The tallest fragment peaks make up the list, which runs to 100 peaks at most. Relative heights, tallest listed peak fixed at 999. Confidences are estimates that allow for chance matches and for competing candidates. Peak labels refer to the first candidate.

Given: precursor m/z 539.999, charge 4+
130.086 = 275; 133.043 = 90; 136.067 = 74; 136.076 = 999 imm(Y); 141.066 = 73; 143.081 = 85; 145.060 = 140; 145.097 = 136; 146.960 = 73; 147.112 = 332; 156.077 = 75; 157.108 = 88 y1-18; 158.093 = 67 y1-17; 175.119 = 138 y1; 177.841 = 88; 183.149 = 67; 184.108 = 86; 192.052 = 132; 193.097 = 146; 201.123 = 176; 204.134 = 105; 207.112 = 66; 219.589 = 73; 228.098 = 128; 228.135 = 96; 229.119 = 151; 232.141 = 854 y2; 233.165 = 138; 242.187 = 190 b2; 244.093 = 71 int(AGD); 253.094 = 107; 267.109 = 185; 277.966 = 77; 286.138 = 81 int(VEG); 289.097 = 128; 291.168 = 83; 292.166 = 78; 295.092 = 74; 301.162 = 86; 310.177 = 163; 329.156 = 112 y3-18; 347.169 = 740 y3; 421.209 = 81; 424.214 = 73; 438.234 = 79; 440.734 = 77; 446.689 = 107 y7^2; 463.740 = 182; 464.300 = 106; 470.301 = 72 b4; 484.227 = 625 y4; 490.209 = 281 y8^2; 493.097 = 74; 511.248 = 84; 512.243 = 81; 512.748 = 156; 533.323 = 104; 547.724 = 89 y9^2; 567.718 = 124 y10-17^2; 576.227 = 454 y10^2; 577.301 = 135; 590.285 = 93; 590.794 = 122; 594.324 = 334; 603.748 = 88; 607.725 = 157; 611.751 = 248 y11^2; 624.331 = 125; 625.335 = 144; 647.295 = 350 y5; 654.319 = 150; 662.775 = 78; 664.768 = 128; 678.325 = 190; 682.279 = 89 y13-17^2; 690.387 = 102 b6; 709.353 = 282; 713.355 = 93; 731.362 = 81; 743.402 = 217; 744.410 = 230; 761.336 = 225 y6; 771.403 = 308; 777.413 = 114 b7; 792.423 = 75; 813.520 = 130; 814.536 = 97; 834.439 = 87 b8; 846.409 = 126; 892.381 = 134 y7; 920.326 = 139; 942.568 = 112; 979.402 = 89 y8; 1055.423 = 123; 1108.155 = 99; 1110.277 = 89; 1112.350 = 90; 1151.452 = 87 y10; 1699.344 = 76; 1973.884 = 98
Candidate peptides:
  LKVEGYSGTAGDSMNYHN[+0.9840]GR - very strong
Modifications: deamidation on N18 | Formula: C90H137N27O33S | Intensity explained: 42% | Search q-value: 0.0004 | Source protein: Tenascin (Tnc, Q80YX1) | Position in protein: 2010-2029 | Species: Mus musculus

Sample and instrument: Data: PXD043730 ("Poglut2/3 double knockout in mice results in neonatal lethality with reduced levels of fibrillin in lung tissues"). organism=Mus musculus. Peptides were generated by digestion with trypsin. MS/MS on Q Exactive, fragmentation by HCD.